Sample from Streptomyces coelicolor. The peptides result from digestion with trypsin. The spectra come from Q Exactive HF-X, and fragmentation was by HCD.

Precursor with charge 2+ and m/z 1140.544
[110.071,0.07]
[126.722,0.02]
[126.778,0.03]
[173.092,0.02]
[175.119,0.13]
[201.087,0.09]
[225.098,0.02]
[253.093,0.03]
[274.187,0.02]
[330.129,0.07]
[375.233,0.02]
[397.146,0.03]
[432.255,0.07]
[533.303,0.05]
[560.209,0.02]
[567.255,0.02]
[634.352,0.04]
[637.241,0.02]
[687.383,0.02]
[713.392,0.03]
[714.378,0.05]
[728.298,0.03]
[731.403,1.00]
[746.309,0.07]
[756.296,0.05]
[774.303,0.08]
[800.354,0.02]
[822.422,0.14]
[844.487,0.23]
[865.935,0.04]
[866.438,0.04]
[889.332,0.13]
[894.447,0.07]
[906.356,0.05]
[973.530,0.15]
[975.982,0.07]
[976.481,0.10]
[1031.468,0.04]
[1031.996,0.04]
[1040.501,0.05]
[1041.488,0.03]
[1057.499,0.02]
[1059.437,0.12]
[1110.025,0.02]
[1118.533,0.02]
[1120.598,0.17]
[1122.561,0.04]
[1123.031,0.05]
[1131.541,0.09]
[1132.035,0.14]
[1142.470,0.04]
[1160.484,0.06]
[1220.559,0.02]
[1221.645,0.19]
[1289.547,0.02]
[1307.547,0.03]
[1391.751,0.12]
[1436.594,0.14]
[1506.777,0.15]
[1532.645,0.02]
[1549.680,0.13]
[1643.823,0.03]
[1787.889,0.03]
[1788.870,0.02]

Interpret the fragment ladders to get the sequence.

The precursor sits at m/z 1140.544 with charge 2+, so the neutral mass is 2279.073 Da.

y ions in order from the C-terminus, measured from water plus a proton (19.018):
y1 175.119: +156.101 = R
y2 274.187: +99.068 = V
y3 375.233: +101.046 = T
y4 432.255: +57.022 = G
y5 533.303: +101.048 = T
y6 634.352: +101.049 = T
y7 731.403: +97.051 = P
y8 844.487: +113.084 = L/I
y9 973.530: +129.043 = E
y10 1120.598: +147.068 = F
y11 1221.645: +101.047 = T
y(n) 1391.751: +170.106 = a gap (could be A + V, or G + L/I, in either order)
y(n) 1506.777: +115.026 = D
y(n) 1643.823: +137.046 = H
y(n) 1787.889: +144.066 = a gap (could be G + S, in either order)
MH+ - last y ion: 492.19 = a gap, not read here

We read the b series from the N-terminus, starting from a proton (1.007):
b2 201.087: +200.080 = a gap (could be A + E, in either order)
b3 330.129: +129.042 = E
b(n) 637.241: +307.112 = a gap (could be C(+57.02) + F, in either order)
b(n) 774.303: +137.062 = H
b(n) 889.332: +115.029 = D
b(n) 1059.437: +170.105 = a gap (could be A + V, or G + L/I, in either order)
b(n) 1160.484: +101.047 = T
b(n) 1307.547: +147.063 = F
b(n) 1436.594: +129.047 = E
b(n) 1549.680: +113.086 = L/I

Between the cleavages of b 330.129 and y 1787.889, by the precursor mass: 163.07 = Y

Sequence with mass gaps: <gap 200.080>EY<gap 144.066>HD<gap 170.105>TFELPTTGTVR. L stands for leucine or isoleucine, which have the same mass.

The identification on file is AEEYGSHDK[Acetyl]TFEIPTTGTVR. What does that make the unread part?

200.080: AE, 200.080 by calculation
144.066: GS, 144.053 by calculation
170.105: K[Acetyl], 170.106 by calculation
Whole peptide: calculated 2279.071 Da, measured 2279.073.

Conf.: 99%
Ions assigned: y(7) (731.403), y(8) (844.487), y(11) (1221.645), y(10) (1120.598), y(13) (1506.777), y(9) (973.530), y(14)^2 (822.422), p-NH3^2 (1132.035), b(12) (1436.594), b(13) (1549.680), b(8) (889.332), y(1) (175.119), b(9) (1059.437), y(12) (1391.751), y(17)^2 isotope (976.481), p-H2O^2 (1131.541), b(2) (201.087), b(7) (774.303), b(3) (330.129), y(17)^2 (975.982), y(4) (432.255), y(16)^2 (894.447), a(7) (746.309), Imm-H (110.071), b(10) (1160.484), y(7)-NH3 (714.378), y(18)^2 (1040.501), b(7)-H2O (756.296), y(5) (533.303), y(15)^2 isotope (866.438), b(10)-H2O (1142.470), y(6) (634.352), y(18)-NH3^2 (1031.996), y(15)^2 (865.935), int. HD (253.093), b(11) (1307.547), y(14) (1643.823), y(7)-H2O (713.392), y(16) (1787.889), int. GSHD (397.146), a(2) (173.092), b(11)-H2O (1289.547), y(2) (274.187), int. SH (225.098), y(3) (375.233), b(13)-NH3 (1532.645), b(6) (637.241)